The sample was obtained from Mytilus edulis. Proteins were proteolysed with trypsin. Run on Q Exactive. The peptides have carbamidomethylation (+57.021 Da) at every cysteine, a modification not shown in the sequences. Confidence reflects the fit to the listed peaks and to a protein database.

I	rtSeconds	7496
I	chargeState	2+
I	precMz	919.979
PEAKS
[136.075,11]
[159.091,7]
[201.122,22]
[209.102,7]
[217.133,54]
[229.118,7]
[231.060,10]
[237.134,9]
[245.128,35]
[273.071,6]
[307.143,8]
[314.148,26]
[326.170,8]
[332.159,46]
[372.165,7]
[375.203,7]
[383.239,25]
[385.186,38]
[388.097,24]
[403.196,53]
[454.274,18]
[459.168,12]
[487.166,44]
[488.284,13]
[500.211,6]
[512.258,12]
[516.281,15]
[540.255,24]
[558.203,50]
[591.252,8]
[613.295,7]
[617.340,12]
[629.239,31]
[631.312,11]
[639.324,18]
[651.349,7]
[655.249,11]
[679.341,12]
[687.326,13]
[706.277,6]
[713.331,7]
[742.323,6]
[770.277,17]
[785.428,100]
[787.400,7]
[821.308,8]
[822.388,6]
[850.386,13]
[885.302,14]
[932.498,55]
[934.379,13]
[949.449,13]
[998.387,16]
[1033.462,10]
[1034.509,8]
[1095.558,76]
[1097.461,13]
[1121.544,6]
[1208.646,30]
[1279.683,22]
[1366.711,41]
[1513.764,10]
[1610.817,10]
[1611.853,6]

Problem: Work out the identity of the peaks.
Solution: 136.08 [Imm-Y], 201.12 [a2], 229.12 [b2], 314.15 [PFS-H2O internal], 326.17 [b3], 332.16 [PFS internal], 372.17 [YAH internal], 383.24 [y3], 403.20 [PFSA internal], 454.27 [y4], 516.28 [PFSAI internal], 540.26 [PAYAH internal], 613.30 [b6-H2O], 617.34 [y5], 631.31 [b6], 639.32 [PAYAHV internal], 679.34 [PFSAIY internal], 785.43 [y7], 932.50 [y8], 1095.56 [y9], 1208.65 [y10], 1279.68 [y11], 1366.71 [y12], 1513.76 [y13], 1610.82 [y14]

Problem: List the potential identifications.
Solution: DIPFSAIYFPAYAHVK 99%

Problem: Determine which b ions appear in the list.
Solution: b2, b3 and b6.

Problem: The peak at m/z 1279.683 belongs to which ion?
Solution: Ion: y11. m/z: 1279.683. Corresponds to the last 11 residues (AIYFPAYAHVK), charge 1+.

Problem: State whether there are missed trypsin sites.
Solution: None were missed.